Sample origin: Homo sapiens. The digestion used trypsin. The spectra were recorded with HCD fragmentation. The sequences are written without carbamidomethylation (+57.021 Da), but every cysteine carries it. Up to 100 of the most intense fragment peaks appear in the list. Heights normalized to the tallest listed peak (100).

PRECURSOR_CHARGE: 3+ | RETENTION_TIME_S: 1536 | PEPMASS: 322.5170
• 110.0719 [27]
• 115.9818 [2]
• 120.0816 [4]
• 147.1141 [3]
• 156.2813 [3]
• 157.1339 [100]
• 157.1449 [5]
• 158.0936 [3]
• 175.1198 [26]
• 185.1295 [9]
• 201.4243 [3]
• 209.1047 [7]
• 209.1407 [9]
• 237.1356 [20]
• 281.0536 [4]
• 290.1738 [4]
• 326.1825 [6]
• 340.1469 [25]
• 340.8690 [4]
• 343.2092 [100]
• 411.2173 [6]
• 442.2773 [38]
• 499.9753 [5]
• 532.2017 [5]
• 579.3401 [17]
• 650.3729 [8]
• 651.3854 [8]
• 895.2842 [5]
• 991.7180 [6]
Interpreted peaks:
| m/z | ion |
|---|---|
| 110.0719 | H immonium |
| 157.1339 | a2+ |
| 158.0936 | y1-NH3+ |
| 175.1198 | y1+ |
| 185.1295 | b2+ |
| 209.1047 | int. AH |
| 209.1407 | int. HV-CO |
| 237.1356 | int. HV |
| 290.1738 | y5++ |
| 326.1825 | y3-NH3+ |
| 340.1469 | int. MAH |
| 343.2092 | y3+ |
| 442.2773 | y4+ |
| 579.3401 | y5+ |
| 650.3729 | y6+ |
Likeliest peptide: AIMAHVPAR
Posterior probability: 0.99
Mods: none
Formula: C42H72N14O10S
Calculated monoisotopic mass: 964.5277 Da
Precursor error: +1.6 ppm
Cleavages seen: 6 of 8
Protein match: Espin-like protein (ESPNL, Q6ZVH7)
Residues: 813-821
Precursor neutral mass: 964.529 Da